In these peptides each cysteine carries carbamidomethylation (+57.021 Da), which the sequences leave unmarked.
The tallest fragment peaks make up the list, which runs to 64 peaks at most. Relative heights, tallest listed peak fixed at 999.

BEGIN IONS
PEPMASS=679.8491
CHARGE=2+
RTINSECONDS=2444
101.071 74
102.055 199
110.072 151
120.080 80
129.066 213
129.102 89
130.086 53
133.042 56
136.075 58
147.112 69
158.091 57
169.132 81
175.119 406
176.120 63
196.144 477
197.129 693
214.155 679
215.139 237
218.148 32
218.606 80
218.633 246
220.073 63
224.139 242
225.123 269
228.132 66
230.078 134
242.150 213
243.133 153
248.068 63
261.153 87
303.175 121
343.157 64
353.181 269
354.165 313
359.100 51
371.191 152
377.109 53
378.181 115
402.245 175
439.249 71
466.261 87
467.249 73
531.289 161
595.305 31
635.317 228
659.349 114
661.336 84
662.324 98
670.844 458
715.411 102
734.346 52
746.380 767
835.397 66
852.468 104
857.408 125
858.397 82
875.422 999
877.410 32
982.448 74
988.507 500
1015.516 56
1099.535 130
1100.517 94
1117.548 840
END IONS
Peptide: QIEIESQEVQR
Estimated probability: 99%
Close rivals: none
Mods: none
Elemental formula: C56H95N17O22
Monoisotopic mass: 1357.6838 Da
Share of listed intensity explained: 67%
Taxon: Drosophila melanogaster
Peak identities: y1 175.12; y2 303.18; y3 402.25; y4 531.29; y5 659.35; y6 746.38; y7 875.42; y8 988.51; y9 1117.55; b2 242.15; b3 371.19; y1-NH3 158.09; y7-H2O 857.41; y7-NH3 858.40; y9-H2O 1099.54; y9-NH3 1100.52; b2-H2O 224.14; b2-NH3 225.12; b3-H2O 353.18; b3-NH3 354.17; b4-H2O 466.26; b4-NH3 467.25; b5-H2O 595.31; a1 101.07; a2 214.16; parent-H2O^2 670.84; int. IE-CO 215.14; int. VQ 228.13; int. IE 243.13; imm(E) 102.06; y1 isotope 176.12

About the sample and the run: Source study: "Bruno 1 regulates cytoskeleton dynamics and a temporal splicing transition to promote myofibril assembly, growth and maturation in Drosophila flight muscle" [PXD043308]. Sample species: Drosophila melanogaster. Recorded for this sample: material: flight muscle. The digesting enzyme was trypsin. Instrument: Q Exactive HF; fragmentation: HCD.